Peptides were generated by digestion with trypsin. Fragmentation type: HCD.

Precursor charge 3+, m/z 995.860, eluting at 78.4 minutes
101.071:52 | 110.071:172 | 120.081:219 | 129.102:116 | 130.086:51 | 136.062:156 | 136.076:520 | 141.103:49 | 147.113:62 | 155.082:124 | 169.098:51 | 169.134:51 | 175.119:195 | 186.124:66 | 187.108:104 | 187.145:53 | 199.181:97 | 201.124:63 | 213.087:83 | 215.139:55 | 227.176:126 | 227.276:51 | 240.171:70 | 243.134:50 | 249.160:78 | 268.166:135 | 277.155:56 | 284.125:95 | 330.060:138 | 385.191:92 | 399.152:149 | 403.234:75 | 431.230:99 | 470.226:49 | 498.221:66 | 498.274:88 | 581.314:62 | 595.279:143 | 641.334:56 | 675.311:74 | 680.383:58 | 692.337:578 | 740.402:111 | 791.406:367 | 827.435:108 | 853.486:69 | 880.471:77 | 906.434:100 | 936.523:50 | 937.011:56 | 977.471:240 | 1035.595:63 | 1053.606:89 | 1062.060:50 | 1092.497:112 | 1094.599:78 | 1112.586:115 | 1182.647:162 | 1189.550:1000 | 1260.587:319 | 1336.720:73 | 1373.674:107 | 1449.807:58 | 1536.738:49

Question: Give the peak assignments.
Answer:
- 101.071: immonium Q
- 136.076: immonium Y
- 141.103: int. AP-CO
- 155.082: int. PG
- 169.098: int. AP
- 175.119: y1
- 187.145: int. LT-CO
- 199.181: a2
- 201.124: int. TV
- 213.087: int. PD
- 215.139: int. LT
- 227.176: b2
- 243.134: int. LE
- 249.160: int. LY-CO
- 268.166: int. PGL
- 277.155: int. LY
- 284.125: int. EPG
- 385.191: int. PGMV
- 399.152: int. PDAD
- 431.230: int. PGLY
- 498.221: int. PDADV
- 498.274: int. PGMVL
- 595.279: y4
- 641.334: b6
- 675.311: y5-NH3
- 692.337: y5
- 740.402: b7
- 791.406: y6
- 853.486: b8
- 906.434: y7
- 936.523: b9-H2O
- 977.471: y8
- 1035.595: b10-H2O
- 1053.606: b10
- 1092.497: y9
- 1182.647: b11
- 1189.550: y10
- 1260.587: y11
- 1336.720: b13
- 1373.674: y12
- 1449.807: b14
- 1536.738: y13

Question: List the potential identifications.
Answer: ILEPGMVLTVEPGLYIAPDADVPEQYR - 90%

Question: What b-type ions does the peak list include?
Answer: b2, b6, b7, b8, b10, b11, b13 and b14.